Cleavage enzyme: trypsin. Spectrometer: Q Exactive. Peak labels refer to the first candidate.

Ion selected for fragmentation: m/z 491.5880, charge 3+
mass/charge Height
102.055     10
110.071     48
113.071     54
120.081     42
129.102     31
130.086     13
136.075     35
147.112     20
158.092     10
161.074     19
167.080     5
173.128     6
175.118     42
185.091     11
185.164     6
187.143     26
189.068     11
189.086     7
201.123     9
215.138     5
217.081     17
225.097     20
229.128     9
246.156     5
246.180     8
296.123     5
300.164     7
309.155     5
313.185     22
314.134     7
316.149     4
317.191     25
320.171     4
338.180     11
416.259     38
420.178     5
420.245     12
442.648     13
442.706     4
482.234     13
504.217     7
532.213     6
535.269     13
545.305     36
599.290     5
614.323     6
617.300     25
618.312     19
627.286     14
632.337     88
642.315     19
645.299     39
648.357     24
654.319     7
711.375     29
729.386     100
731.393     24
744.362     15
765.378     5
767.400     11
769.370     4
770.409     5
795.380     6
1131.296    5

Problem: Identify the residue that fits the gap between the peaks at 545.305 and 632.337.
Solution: A gap of 87.032 fits serine (S), residue mass 87.032.

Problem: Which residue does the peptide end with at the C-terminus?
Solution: R = arginine.

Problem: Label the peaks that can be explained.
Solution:
- 175.118: y1
- 246.156: y2
- 317.191: y3
- 416.259: y4
- 545.305: y5
- 632.337: y6
- 729.386: y7
- 201.123: b2
- 338.180: b3
- 482.234: b5
- 645.299: b6
- 744.362: b7
- 158.092: y1-17
- 229.128: y2-17
- 300.164: y3-17
- 614.323: y6-18
- 711.375: y7-18
- 320.171: b3-18
- 627.286: b6-18
- 173.128: a2
- 617.300: a6
- 167.080: PS-18 internal
- 185.091: PS internal
- 189.086: SE-28 internal
- 217.081: SE internal
- 225.097: SH internal
- 296.123: PSE-18 internal
- 314.134: PSE internal
- 316.149: SEV internal
- 102.055: immonium E
- 110.071: immonium H
- 136.075: immonium Y

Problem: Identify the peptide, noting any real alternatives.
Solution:
- LSHSGYVPSEVAAR (0.99)

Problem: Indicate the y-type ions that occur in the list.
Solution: y1, y2, y3, y4, y5, y6 and y7.

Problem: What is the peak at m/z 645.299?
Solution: The ion observed at m/z 645.299 is b6. It represents the first 6 residues (LSHSGY), charge 1+.

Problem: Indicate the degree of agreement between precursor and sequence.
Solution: Calculated m/z 491.5879 implies an error of +0.2 ppm.